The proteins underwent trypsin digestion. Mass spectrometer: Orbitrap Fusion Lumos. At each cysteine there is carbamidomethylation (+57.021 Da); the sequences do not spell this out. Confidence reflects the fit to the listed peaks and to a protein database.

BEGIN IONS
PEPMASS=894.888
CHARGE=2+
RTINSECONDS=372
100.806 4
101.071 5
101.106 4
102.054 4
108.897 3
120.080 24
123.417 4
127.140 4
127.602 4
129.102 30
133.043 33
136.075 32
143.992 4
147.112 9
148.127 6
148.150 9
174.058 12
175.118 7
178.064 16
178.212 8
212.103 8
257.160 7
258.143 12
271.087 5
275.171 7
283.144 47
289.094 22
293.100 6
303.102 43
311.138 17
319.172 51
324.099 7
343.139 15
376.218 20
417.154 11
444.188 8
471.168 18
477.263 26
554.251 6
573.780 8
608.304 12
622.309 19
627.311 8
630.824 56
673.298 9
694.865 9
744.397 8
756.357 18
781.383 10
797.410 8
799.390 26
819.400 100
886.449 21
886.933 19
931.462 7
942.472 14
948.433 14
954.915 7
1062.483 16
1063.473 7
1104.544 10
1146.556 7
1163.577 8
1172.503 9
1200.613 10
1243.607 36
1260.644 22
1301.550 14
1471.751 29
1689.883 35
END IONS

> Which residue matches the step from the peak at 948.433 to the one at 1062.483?
The gap comes to 114.050. The residue that fits is asparagine (N), residue mass 114.043.

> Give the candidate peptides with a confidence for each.
FYCQQNEPNMTTQK
Conf.: 99%

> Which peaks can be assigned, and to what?
101.071 -> imm Q, 101.106 -> imm K, 102.054 -> imm E, 120.080 -> imm F, 129.102 -> y1-H2O, 133.043 -> imm C(cam), 136.075 -> imm Y, 147.112 -> y1, 257.160 -> y2-H2O, 258.143 -> y2-NH3, 275.171 -> y2, 283.144 -> a2, 311.138 -> b2, 343.139 -> internal-PNM, 376.218 -> y3, 417.154 -> internal-CQQ, 444.188 -> internal-PNMT, 471.168 -> b3, 477.263 -> y4, 608.304 -> y5, 673.298 -> internal-PNMTTQ, 819.400 -> y7, 948.433 -> y8, 1062.483 -> y9

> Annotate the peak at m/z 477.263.
Identity of m/z 477.263: y4 - the last 4 residues (TTQK), charge 1+.

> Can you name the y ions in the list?
y1, y2, y3, y4, y5, y7, y8 and y9.